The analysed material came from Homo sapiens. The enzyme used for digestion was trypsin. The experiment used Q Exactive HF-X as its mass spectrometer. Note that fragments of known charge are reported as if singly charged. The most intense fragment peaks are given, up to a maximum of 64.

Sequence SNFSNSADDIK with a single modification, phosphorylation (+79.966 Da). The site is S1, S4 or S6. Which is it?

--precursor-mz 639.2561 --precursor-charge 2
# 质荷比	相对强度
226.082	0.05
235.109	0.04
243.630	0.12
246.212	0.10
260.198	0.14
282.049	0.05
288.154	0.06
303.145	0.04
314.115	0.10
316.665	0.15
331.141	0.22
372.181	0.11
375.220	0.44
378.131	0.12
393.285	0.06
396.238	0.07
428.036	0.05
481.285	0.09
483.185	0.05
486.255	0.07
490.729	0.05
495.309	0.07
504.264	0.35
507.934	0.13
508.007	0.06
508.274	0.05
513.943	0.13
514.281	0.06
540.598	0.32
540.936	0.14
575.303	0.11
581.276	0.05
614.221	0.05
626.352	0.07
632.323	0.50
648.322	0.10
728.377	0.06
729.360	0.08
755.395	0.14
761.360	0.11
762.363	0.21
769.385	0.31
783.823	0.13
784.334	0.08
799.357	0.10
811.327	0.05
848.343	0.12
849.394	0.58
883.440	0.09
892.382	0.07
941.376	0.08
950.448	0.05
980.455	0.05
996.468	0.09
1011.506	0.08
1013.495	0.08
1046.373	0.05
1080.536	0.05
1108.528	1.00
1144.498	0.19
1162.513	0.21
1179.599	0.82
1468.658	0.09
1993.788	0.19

The observation of b2 at 282.049, y8 at 849.394 and y9 at 996.468 is consistent with S1 and inconsistent with S4. A fit to y6 at 648.322, y7 at 762.363 and y8 at 849.394 is obtained with S1 and not with S6. S1 is the site: S(+79.97)NFSNSADDIK.

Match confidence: 99%
Ion assignments:
260.198	y2
282.049	b2
331.141	b3-98
375.220	y3
648.322	y6
762.363	y7
849.394	y8
996.468	y9